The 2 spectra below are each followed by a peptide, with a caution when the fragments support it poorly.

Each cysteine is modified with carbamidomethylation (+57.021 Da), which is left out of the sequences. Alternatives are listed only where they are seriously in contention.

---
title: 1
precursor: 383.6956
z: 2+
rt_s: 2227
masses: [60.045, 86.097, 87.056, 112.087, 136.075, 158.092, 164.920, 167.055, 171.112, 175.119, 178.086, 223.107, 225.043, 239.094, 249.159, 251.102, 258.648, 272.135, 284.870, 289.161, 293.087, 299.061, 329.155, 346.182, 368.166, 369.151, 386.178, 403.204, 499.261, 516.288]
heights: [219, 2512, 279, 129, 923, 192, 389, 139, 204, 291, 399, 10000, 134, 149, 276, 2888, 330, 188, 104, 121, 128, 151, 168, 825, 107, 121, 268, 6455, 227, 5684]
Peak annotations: 175.119 y1, 346.182 y3, 403.204 y4, 516.288 y5, 258.648 y5++, 251.102 b2, 158.092 y1-NH3, 329.155 y3-NH3, 386.178 y4-NH3, 499.261 y5-NH3, 223.107 a2, 171.112 int. LG, 60.045 imm(S), 86.097 imm(L/I), 87.056 imm(N), 112.087 imm(R-NH3), 136.075 imm(Y)
Proposed peptide: YSLGNGR (95%)
Source protein: 2',3'-cyclic-nucleotide 3'-phosphodiesterase (CNP, P09543)
Location: 373-379
Neutral mass: 765.377 Da
Order not fixed by the main ion series: Y1-S2, N5-G6

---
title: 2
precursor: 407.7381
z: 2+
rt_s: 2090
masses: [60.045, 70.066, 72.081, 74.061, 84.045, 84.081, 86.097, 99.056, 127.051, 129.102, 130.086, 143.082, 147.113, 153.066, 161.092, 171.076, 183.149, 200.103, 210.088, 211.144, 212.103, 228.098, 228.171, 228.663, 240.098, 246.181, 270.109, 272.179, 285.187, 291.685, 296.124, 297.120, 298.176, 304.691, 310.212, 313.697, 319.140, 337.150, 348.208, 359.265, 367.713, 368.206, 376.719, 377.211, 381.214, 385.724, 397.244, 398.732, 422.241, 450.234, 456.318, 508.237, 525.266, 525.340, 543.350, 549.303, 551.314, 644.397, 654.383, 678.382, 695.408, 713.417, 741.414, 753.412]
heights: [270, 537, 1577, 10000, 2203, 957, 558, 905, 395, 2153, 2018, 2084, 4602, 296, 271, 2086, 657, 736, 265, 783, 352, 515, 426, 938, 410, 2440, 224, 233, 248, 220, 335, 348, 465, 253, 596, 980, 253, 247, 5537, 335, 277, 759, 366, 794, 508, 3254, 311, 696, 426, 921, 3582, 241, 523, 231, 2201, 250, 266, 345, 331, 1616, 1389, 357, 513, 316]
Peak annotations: 147.113 y1, 246.181 y2, 359.265 y3, 456.318 y4, 228.663 y4++, 543.350 y5, 272.179 y5++, 644.397 y6, 713.417 y7, 171.076 b2, 129.102 y1-H2O, 130.086 y1-NH3, 228.171 y2-H2O, 525.340 y5-H2O, 313.697 y6-H2O++, 695.408 y7-H2O, 348.208 y7-H2O++, 153.066 b2-H2O, 74.061 a1, 143.082 a2, 398.732 p-H2O++, 183.149 int. PI-CO, 211.144 int. PI, 298.176 int. SPI, 310.212 int. PIV, 397.244 int. SPIV, 60.045 imm(S), 70.066 imm(P), 72.081 imm(V), 84.081 imm(K-NH3), 86.097 imm(L/I)
Proposed peptide: TS(-h2o)TSPIVK (70%); alternatively T(-h2o)STSPIVK (15%)
Neutral mass: 813.462 Da

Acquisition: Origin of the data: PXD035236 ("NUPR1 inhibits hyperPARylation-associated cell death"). The sample under study is from Homo sapiens. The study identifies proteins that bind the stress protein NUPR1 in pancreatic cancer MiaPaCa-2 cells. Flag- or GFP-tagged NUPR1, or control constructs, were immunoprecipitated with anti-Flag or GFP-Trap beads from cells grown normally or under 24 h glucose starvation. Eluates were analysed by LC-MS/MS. Experimental condition: strain: MiaPaCa-2; material: cell lysate immunoprecipitate; treatment: glucose starvation; time: 24 h; extract: anti-Flag immunoprecipitation. Proteolytic enzyme: trypsin. Note that the data were acquired on Q Exactive Plus with HCD fragmentation.